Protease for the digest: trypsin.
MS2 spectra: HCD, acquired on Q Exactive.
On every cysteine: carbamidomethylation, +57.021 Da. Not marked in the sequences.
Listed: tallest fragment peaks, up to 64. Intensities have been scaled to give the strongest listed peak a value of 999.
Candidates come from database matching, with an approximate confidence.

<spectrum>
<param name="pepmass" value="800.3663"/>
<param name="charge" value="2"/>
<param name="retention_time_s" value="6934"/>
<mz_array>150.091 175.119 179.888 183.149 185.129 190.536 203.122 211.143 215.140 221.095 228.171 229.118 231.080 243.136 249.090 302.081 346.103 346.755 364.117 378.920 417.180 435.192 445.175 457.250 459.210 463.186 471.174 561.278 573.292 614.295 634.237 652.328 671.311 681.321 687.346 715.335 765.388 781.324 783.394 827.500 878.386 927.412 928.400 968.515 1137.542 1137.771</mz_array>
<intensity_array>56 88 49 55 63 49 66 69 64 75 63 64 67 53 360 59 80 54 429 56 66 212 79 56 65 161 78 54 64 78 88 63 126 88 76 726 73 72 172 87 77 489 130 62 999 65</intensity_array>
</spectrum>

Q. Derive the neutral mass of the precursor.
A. 1598.718 Da, where the mass equals 2 times (m/z − 1.00728).

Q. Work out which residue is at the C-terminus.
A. Lysine (K)

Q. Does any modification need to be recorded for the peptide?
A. Yes, it carries oxidation on M1.

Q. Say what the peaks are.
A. 183.149 int(PL-CO); 211.143 int(PL); 221.095 a2; 231.080 b2-H2O; 249.090 b2; 346.103 b3-H2O; 364.117 b3; 435.192 a4; 445.175 b4-H2O; 457.250 y3; 463.186 b4; 471.174 int(PDEE); 634.237 int(PDEEY); 715.335 y5; 927.412 y7; 1137.542 y9

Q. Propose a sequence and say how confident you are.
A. M[Oxidation]TDVPLPDEEYFK
Confidence in the match: 0.99

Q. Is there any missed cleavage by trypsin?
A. None were missed.

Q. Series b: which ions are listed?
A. b2, b3 and b4.

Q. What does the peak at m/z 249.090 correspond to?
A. mz=249.090; ion=b2; description=the first 2 residues (MT), charge 1+

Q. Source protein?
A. Putative arsenical pump-driving ATPase 1 (arsA1, O66908), residues 179 to 191.